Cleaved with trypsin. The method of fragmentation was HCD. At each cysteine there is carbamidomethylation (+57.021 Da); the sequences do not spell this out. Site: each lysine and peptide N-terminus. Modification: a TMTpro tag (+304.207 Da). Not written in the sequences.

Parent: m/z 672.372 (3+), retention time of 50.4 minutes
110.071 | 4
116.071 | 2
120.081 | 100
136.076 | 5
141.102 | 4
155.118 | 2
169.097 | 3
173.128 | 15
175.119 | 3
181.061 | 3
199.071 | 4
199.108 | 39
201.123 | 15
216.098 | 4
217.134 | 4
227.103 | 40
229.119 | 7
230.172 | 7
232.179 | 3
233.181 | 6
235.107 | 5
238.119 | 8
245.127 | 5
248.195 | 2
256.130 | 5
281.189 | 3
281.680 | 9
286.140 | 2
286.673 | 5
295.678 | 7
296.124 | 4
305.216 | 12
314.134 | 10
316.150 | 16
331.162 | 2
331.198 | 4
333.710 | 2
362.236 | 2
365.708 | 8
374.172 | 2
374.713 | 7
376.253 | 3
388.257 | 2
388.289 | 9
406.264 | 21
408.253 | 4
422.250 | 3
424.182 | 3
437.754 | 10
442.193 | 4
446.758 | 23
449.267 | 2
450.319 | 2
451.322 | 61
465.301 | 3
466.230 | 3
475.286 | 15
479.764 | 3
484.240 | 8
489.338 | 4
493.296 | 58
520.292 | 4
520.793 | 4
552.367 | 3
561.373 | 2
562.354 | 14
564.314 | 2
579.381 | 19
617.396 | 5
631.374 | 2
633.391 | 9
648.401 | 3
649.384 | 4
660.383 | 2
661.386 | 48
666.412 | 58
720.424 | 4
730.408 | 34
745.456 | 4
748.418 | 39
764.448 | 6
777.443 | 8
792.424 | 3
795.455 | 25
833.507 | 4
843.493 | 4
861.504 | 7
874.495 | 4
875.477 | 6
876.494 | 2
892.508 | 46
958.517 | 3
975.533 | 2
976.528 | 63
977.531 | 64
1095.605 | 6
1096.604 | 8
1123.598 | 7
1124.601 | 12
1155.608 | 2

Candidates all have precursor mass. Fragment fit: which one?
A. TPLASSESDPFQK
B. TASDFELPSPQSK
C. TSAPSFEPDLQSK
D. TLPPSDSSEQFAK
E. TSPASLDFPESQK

E, TSPASLDFPESQK. Matches (b and y ions) = 4 for A, 4 for B, 7 for C, 2 for D and 15 for E.

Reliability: 99%
Fragment matches:
m/z 120.081: F immonium
m/z 977.531: b7 isotope
m/z 976.528: b7
m/z 451.322: y1
m/z 493.296: b2
m/z 666.412: y3
m/z 661.386: b4
m/z 892.508: y5
m/z 227.103: internal-PE
m/z 748.418: b5
m/z 199.108: internal-PE-CO
m/z 730.408: b5-H2O
m/z 795.455: y4
m/z 446.758: y5++
m/z 406.264: b1
m/z 579.381: y2
m/z 316.150: internal-SLD
m/z 201.123: internal-SL
m/z 475.286: b2-H2O
m/z 173.128: internal-SL-CO
m/z 562.354: a3
m/z 305.216: tag ion
m/z 314.134: internal-PES
m/z 437.754: y5-H2O++
m/z 281.680: y2-NH3++
m/z 633.391: a4
m/z 777.443: y4-H2O
m/z 1096.604: a8 isotope
m/z 484.240: internal-PASLD
m/z 238.119: internal-SPA-H2O
m/z 861.504: b6
m/z 1123.598: b8
m/z 229.119: internal-LD
m/z 1095.605: a8
m/z 875.477: y5-NH3
m/z 256.130: internal-SPA
m/z 245.127: internal-FP
m/z 720.424: a5
m/z 649.384: y3-NH3
m/z 296.124: internal-PES-H2O
m/z 520.793: y6++ isotope
m/z 217.134: internal-FP-CO
m/z 141.102: internal-PA-CO
m/z 874.495: y5-H2O
m/z 216.098: internal-SQ
m/z 833.507: a6
m/z 520.292: y6++
m/z 442.193: internal-PESQ
m/z 843.493: b6-H2O
m/z 958.517: b7-H2O
m/z 465.301: a2
m/z 648.401: y3-H2O
m/z 169.097: internal-PA
m/z 333.710: y3++
m/z 374.172: internal-FPE
m/z 561.373: y2-H2O